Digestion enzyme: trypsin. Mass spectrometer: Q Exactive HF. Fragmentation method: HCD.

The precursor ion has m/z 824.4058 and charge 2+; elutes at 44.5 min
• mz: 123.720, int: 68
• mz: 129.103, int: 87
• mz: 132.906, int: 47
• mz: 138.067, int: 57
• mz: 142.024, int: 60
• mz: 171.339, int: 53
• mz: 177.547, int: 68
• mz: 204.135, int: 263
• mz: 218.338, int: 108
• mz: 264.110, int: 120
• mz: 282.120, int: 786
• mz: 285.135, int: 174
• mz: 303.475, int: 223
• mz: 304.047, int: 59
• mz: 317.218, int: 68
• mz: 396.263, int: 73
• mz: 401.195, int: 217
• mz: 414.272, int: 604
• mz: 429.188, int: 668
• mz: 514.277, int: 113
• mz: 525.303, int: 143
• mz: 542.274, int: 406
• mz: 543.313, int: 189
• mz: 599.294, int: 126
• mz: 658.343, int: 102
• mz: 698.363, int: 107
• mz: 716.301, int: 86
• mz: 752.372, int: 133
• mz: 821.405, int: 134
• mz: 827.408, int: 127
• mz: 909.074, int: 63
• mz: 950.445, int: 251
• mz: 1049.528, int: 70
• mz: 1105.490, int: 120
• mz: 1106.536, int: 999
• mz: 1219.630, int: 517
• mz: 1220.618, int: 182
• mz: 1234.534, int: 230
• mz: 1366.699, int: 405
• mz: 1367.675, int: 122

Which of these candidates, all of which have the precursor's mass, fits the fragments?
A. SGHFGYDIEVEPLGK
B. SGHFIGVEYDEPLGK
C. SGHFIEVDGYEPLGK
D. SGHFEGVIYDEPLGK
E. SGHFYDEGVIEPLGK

Answer: B (SGHFIGVEYDEPLGK).

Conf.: 99%
Labelled peaks: y(2) (204.135); y(3) (317.218); y(4) (414.272); y(5) (543.313); y(6) (658.343); y(7) (821.405); y(8) (950.445); y(9) (1049.528); y(10) (1106.536); y(11) (1219.630); y(12) (1366.699); y(13) 2+ (752.372); b(3) (282.120); b(4) (429.188); b(5) (542.274); b(6) (599.294); b(7) (698.363); b(8) (827.408); b(10) (1105.490); b(11) (1234.534); y(1)-H2O (129.103); y(4)-H2O (396.263); y(5)-H2O (525.303); b(3)-H2O (264.110); a(4) (401.195); a(5) (514.277); internal HF (285.135)